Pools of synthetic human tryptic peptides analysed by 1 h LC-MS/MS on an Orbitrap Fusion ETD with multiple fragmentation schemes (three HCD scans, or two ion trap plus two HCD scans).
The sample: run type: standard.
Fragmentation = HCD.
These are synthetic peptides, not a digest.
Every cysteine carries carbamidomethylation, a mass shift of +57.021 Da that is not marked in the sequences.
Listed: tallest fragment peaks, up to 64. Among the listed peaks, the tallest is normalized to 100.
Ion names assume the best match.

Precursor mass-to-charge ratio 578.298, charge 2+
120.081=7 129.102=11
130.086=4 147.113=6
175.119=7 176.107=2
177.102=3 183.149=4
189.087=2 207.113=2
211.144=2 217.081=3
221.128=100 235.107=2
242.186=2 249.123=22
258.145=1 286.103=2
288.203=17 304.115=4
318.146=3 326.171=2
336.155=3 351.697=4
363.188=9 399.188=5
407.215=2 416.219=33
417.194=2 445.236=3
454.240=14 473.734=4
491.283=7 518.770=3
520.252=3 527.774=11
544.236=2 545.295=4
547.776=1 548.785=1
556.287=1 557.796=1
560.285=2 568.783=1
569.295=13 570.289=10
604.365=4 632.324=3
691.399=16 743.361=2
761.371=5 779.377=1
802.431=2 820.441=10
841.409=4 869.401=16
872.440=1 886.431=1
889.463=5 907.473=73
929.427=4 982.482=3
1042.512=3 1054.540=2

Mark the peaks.
147.113 y1 +K; 363.188 y3 +SE; 491.283 y4 +K; 604.365 y5 +L; 691.399 y6 +S; 820.441 y7 +E; 907.473 y8 +S; 454.240 y8++; 1054.540 y9 +F; 527.774 y9++; 249.123 b2 +TF; 336.155 b3 +S; 129.102 y1-H2O; 130.086 y1-NH3; 258.145 y2-H2O; 802.431 y7-H2O; 889.463 y8-H2O; 445.236 y8-H2O++; 518.770 y9-H2O++; 318.146 b3-H2O; 221.128 a2; 569.295 parent-H2O++; 189.087 internal SE-CO; 207.113 internal FS-CO; 217.081 internal SE; 235.107 internal FS; 242.186 internal LK; 286.103 internal SES-H2O; 304.115 internal SES; 120.081 immonium F

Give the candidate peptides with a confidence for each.
TFSESLKSEK
Estimated probability: 0.99

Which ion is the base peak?
The peak at m/z 221.128 is assigned to a2, which represents the first 2 residues (TF), charge 1+, minus CO.

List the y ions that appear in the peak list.
y1, y3, y4, y5, y6, y7, y8 and y9.